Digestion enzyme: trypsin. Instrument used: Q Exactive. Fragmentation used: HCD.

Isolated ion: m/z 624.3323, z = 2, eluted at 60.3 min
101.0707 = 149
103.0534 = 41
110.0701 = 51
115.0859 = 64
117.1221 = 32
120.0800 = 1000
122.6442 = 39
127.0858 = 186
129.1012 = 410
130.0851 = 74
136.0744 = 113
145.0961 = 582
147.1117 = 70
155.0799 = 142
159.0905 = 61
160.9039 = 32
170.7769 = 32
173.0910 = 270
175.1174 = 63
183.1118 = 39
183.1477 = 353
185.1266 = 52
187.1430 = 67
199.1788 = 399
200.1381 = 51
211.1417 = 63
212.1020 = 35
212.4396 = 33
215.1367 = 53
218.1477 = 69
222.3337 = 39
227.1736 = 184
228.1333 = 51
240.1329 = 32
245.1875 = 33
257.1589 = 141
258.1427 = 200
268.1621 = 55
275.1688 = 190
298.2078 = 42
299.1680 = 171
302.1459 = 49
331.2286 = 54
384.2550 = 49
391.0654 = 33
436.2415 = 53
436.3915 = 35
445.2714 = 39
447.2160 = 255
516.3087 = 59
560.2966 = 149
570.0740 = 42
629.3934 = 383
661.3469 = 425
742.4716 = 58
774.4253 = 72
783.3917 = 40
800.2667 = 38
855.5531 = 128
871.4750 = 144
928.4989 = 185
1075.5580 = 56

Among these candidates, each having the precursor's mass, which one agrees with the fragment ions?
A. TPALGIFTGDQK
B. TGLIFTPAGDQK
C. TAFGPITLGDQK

C fits best. Matched ions (b and y): 3 for A, 3 for B and 11 for C.

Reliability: near certain
Peaks accounted for: 101.0707 immonium Q, 120.0800 immonium F, 129.1012 y1-H2O, 130.0851 y1-NH3, 145.0961 a2, 147.1117 y1, 155.0799 b2-H2O, 173.0910 b2, 183.1477 internal PI-CO, 187.1430 internal IT-CO, 211.1417 internal PI, 215.1367 internal IT, 257.1589 y2-H2O, 258.1427 y2-NH3, 268.1621 internal GPI, 275.1688 y2, 302.1459 b3-H2O, 436.2415 y8++, 447.2160 y4, 560.2966 y5, 661.3469 y6, 774.4253 y7, 871.4750 y8, 928.4989 y9, 1075.5580 y10